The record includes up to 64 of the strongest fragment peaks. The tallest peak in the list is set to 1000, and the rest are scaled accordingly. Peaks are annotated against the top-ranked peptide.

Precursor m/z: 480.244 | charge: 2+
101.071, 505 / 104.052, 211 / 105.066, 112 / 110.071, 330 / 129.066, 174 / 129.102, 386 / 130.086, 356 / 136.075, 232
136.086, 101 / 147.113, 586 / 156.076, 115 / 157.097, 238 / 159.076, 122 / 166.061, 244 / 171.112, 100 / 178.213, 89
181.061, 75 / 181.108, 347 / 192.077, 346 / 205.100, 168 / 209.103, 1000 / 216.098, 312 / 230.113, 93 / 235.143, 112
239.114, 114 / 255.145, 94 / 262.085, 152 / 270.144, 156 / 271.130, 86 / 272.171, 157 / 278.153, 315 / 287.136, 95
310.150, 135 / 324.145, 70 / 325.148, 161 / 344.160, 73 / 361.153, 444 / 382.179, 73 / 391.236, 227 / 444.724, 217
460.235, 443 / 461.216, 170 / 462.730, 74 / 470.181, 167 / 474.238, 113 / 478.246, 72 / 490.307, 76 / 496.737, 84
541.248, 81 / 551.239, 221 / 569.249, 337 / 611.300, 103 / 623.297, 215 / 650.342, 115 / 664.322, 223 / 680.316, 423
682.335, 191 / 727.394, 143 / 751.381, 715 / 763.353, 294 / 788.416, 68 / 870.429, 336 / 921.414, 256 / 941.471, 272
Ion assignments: 147.113 -> y1; 278.153 -> y2; 391.236 -> y3; 490.307 -> y4; 650.342 -> y5; 751.381 -> y6; 444.724 -> y7(2+); 209.103 -> b2; 310.150 -> b3; 470.181 -> b4; 569.249 -> b5; 682.335 -> b6; 129.102 -> y1-H2O; 130.086 -> y1-NH3; 870.429 -> y7-H2O; 551.239 -> b5-H2O; 664.322 -> b6-H2O; 181.108 -> a2; 239.114 -> internal HT; 262.085 -> internal TC[+57.0215]; 361.153 -> internal TC[+57.0215]V; 474.238 -> internal TC[+57.0215]VL; 104.052 -> imm M; 110.071 -> imm H
Leading candidate: AHTC[+57.0215]VLMK
Posterior probability: 0.99
Explained intensity: 52%
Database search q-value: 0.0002
Residues the ladder does not order: none

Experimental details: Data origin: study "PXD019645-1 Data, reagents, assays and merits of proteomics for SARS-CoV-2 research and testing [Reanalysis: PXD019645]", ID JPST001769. Enzyme: trypsin. The instrument was Orbitrap Fusion Lumos.